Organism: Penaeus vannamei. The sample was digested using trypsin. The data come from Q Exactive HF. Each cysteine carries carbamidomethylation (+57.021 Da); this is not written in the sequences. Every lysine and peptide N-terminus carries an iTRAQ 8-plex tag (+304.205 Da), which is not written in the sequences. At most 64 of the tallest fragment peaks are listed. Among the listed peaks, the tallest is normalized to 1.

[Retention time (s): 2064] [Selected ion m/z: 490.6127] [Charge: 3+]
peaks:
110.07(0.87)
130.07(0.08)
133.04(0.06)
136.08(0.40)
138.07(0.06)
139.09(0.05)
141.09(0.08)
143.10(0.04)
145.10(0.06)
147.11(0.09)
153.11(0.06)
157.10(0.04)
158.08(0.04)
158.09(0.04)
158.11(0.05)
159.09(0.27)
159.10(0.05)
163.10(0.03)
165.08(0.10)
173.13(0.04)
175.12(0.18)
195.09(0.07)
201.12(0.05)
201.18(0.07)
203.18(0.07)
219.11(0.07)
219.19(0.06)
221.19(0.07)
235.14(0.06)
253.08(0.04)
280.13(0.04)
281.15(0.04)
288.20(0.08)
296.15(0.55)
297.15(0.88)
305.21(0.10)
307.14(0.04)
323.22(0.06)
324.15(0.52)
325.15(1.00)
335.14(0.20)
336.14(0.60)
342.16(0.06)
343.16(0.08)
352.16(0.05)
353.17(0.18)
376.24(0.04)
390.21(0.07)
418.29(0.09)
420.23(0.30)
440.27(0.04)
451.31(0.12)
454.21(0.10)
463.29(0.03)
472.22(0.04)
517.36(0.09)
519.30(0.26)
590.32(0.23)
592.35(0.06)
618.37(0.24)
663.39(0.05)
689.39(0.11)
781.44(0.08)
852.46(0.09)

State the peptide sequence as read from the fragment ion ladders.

Precursor m/z = 490.6127, charge = 3+, neutral mass = 1468.816 Da.

y ladder (C-terminus first), start = water + proton (19.018):
y1 175.12: +156.10 = R
y3 390.21: +215.09 = maybe N + T, or Q + S; order not shown
y5 590.32: +200.11 = maybe L/I + S, or T + V; order not shown
y6 689.39: +99.07 = V
y7 852.46: +163.07 = Y
Interval from the last y ion to the full peptide (MH+): 617.36 = a gap that this step does not resolve

Stepping through the b ions from the N-terminus, beginning from a proton (1.007):
b1 420.23: +419.22 = D with the terminal +304.21
b2 519.30: +99.07 = V
b3 618.37: +99.07 = V
b4 781.44: +163.07 = Y

Partial sequence: DVVYV<200.11><215.09>R.

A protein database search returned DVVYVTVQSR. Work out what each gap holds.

TV weighs 200.116, for the gap of 200.11.
QS weighs 215.091, for the gap of 215.09.
The peptide's calculated mass is 1468.819 Da.

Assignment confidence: 99%
Assigned peaks: 136.08 is imm Y | 420.23 is b1 | 519.30 is b2 | 618.37 is b3 | 590.32 is y5 | 175.12 is y1 | 689.39 is y6 | 852.46 is y7 | 781.44 is b4 | 390.21 is y3 | 158.09 is y1-NH3